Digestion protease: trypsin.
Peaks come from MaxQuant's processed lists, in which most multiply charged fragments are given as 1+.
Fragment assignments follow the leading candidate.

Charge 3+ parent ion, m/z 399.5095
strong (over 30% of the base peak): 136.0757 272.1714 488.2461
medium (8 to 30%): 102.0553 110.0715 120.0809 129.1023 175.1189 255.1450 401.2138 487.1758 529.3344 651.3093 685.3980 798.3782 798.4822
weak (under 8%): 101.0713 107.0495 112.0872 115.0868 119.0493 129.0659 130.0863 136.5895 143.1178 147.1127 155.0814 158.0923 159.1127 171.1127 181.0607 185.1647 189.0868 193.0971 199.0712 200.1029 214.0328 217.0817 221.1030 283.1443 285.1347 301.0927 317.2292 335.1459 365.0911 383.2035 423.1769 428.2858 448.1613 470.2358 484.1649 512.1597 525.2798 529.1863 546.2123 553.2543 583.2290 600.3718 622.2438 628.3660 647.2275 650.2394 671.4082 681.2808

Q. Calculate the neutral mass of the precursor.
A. Neutral mass = 3 × (m/z − 1.00728) = 1195.507 Da.

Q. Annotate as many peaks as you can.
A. 102.06: immonium E, 110.07: immonium H, 112.09: immonium R-NH3, 120.08: immonium F, 136.08: immonium Y, 136.59: y2++, 158.09: y1-NH3, 175.12: y1, 189.09: SE-CO internal, 199.07: SE-H2O internal, 217.08: SE internal, 255.15: y2-NH3, 272.17: y2, 285.13: HF internal, 335.15: b3-CH4SO, 383.20: y3-H2O, 401.21: y3, 470.24: y4-H2O, 488.25: y4, 529.19: b4-NH3, 546.21: b4, 651.31: y5, 798.38: y6

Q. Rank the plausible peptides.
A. NM[Oxidation]HFYSEPR, 0.95

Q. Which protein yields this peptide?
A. Chloroplast stem-loop binding protein of 41 kDa a, chloroplastic (LOC104242851, A0A1U7YBU4, Nicotiana sylvestris), residues 341 to 349 (other genes whose proteins hold it: 3).

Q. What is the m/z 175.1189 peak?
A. m/z 175.1189 is due to y1, that is, the last residue (R), charge 1+.